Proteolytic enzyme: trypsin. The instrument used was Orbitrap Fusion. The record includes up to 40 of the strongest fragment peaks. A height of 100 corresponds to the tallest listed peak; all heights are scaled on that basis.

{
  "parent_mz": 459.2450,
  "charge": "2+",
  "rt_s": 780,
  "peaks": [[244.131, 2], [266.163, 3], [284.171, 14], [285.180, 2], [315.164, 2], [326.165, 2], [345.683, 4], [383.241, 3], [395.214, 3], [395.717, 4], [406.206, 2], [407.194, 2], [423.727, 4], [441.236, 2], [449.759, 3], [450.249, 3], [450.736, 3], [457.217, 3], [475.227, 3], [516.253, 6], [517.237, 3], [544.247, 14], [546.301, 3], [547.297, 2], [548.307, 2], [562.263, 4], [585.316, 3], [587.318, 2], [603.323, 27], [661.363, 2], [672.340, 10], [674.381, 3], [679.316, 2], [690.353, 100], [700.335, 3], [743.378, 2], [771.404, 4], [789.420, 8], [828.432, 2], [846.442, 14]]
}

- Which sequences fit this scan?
  AGVSGYVHK
Estimated confidence: 0.99

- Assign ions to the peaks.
  244.131 int. GVS, 284.171 y2, 315.164 b4, 345.683 y6²⁺, 383.241 y3, 395.214 y7²⁺, 407.194 int. VSGY, 423.727 y8²⁺, 450.736 prec-NH3²⁺, 457.217 int. GYVH, 517.237 b6-H2O, 546.301 y4, 603.323 y5, 672.340 y6-H2O, 690.353 y6, 771.404 y7-H2O, 789.420 y7, 828.432 y8-H2O, 846.442 y8

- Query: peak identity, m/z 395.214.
  The peak at m/z 395.214 belongs to y7²⁺, i.e. the last 7 residues (VSGYVHK), charge 2+.

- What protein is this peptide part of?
  Transcriptional regulator (BB050_00821, A0A1G5KC42, Flavobacterium anhuiense), residues 96 to 104.

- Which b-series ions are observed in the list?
  b4.

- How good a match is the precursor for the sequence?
  The computed m/z is 459.2456; the error is therefore -1.3 ppm.